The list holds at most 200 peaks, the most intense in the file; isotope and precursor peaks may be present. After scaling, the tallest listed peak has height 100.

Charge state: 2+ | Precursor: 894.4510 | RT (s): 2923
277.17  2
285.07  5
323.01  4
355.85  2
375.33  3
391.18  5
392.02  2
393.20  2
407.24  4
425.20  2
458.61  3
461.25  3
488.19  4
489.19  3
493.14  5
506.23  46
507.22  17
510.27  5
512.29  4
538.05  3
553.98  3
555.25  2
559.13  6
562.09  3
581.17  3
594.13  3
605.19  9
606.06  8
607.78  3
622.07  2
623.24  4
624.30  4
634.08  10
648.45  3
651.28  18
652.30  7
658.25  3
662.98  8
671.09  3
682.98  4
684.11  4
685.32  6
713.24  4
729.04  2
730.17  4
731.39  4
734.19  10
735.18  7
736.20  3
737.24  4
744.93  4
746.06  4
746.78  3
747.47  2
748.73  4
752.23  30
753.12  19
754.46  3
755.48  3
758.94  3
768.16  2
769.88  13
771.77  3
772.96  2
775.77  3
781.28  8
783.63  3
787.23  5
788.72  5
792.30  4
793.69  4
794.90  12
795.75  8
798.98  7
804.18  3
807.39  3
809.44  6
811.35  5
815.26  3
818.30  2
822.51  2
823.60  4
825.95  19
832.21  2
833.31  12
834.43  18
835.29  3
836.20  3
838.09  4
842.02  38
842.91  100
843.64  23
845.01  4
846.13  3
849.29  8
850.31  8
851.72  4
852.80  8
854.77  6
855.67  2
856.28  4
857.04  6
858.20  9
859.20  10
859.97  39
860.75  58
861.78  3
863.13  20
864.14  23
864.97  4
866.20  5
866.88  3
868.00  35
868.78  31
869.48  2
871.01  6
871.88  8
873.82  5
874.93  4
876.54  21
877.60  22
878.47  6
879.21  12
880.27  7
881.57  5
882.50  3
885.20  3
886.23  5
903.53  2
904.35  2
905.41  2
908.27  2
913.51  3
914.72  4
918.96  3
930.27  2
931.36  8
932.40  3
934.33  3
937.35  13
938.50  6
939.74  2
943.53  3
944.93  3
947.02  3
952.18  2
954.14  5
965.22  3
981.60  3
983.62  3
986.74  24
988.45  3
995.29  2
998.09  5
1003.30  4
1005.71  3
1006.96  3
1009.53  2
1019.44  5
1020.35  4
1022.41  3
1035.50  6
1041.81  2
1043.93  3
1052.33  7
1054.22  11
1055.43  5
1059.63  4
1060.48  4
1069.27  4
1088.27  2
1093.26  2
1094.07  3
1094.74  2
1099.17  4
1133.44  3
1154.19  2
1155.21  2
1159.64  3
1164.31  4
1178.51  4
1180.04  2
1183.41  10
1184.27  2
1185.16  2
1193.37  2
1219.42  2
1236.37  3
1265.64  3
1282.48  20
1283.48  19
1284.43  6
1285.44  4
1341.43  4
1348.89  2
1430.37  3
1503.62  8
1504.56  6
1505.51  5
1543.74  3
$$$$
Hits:
- [Carbamidomethyl]-INPDGSQSVVEVPYAR	40%
Neutral mass: 1786.887 Da
Ion assignments:
506.23 → y4
605.19 → y5
734.19 → y6
833.31 → y7
1019.44 → y9
1503.62 → y14
285.07 → b2
856.28 → b8
1054.22 → b10
1183.41 → b11
1282.48 → b12
623.24 → b6-H2O
937.35 → b9-H2O
752.23 → y14^2+ or b7-NH3
507.22 → y4 13C
938.50 → b9-H2O 13C
1020.35 → y9 13C
1184.27 → b11 13C
1283.48 → b12 13C
1504.56 → y14 13C

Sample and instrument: Peptides were produced with trypsin as the protease. Fragmentation method: CID. Fragment tolerance: 0.5 m/z.